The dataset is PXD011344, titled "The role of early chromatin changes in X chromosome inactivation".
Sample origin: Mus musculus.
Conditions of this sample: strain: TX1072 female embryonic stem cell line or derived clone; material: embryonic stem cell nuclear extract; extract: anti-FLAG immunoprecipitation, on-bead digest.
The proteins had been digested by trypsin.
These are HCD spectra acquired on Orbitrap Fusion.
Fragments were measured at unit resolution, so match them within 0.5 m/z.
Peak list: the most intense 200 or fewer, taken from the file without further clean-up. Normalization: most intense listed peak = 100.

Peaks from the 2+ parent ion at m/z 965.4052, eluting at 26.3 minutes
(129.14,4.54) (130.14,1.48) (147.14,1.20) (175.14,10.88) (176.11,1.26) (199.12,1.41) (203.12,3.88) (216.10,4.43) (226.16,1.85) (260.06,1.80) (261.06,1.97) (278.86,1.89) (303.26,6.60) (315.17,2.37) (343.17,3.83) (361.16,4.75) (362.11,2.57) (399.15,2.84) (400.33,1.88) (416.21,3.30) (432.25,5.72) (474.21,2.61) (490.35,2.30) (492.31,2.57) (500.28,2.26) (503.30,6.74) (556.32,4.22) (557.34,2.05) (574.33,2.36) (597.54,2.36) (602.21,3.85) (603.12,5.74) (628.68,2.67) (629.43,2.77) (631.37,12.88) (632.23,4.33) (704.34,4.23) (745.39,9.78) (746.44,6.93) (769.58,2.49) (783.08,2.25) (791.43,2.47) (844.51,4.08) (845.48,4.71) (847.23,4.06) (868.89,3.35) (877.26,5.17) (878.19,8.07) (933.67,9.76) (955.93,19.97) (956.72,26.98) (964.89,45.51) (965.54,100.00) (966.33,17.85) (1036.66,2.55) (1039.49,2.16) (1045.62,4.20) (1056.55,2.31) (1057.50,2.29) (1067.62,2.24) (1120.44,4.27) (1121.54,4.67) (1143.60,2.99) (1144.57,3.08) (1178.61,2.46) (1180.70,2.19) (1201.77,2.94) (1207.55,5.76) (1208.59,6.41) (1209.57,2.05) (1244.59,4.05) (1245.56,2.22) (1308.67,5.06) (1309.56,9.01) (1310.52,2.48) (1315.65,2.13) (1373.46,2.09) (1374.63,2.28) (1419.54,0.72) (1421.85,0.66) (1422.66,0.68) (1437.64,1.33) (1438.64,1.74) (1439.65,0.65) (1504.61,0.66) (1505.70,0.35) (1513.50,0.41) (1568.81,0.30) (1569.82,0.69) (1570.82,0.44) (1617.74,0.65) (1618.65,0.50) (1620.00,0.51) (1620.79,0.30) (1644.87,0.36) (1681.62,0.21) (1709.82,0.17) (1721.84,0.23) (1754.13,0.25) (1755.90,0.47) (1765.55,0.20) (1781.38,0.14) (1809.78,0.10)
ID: MAGTMETSEM(ox)VN(deam)GAAEQR (85%) or MAGTMETSEM(ox)VNGAAEQR selected as M+1 (5%)
PTMs: oxidation on M10 and deamidation on N12 | Monoisotopic mass: 1928.7914 Da | Mass error: +2.3 ppm | Share of listed intensity explained: 28% | Cleavages seen: 13 of 17 | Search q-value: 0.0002 | Protein's organism: Mus musculus | Observed mass: 1928.796 Da | Residues whose order the peaks leave open: M1-A2, E9-M10, V11-N12, Q17-R18
Peak annotations, assuming the first:
303.26 y2 +QR
432.25 y3 +E
503.30 y4 +A
574.33 y5 +A
631.37 y6 +G
845.48 y8 +VN(deam)
1121.54 y10 +EM(ox)
1208.59 y11 +S
1309.56 y12 +T
1438.64 y13 +E
1569.82 y14 +M
203.12 b2 +MA
260.06 b3 +G
361.16 b4 +T
492.31 b5 +M
556.32 y5-H2O
1709.82 y16-H2O
343.17 b4-H2O
474.21 b5-H2O
704.34 b7-H2O
791.43 b8-H2O
175.14 y1 or a2
956.72 precursor-H2O(2+)
632.23 y6+i
1209.57 y11+i
1310.52 y12+i
1439.65 y13+i
1570.82 y14+i